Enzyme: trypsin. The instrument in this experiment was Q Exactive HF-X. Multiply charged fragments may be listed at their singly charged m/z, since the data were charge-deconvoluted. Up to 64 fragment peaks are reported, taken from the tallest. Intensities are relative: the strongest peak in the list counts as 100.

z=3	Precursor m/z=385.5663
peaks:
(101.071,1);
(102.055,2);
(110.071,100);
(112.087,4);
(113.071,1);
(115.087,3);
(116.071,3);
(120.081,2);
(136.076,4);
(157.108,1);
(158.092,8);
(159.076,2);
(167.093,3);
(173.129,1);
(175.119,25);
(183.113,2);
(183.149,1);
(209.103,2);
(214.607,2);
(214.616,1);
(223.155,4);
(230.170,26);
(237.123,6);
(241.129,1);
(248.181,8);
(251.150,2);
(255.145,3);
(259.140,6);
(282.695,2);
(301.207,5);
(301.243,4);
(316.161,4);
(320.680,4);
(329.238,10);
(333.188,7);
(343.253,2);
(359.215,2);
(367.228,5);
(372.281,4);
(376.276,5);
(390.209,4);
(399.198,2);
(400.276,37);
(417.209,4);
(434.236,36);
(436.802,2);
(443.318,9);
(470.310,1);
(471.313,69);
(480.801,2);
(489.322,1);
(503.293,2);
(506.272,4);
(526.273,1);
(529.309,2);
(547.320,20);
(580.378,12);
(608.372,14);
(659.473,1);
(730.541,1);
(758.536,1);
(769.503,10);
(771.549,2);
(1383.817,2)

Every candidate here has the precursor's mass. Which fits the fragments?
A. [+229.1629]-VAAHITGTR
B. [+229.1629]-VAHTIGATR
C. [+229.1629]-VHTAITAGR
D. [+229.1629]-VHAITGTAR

Candidate A. Number of matched b and y ions: 8 for A, 3 for B, 2 for C and 2 for D.

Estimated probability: 99%
Annotated peaks: 110.071 = immonium H, 112.087 = immonium R-NH3, 157.108 = y1-H2O, 158.092 = y1-NH3, 159.076 = internal TG, 175.119 = y1, 209.103 = internal AH, 223.155 = internal HI-CO, 230.170 = tag ion, 251.150 = internal HI, 259.140 = y2-NH3, 301.243 = a1, 316.161 = y3-NH3, 329.238 = b1, 333.188 = y3, 372.281 = a2, 400.276 = b2, 417.209 = y4-NH3, 434.236 = y4, 443.318 = a3, 471.313 = b3, 529.309 = y5-H2O, 547.320 = y5, 580.378 = a4, 608.372 = b4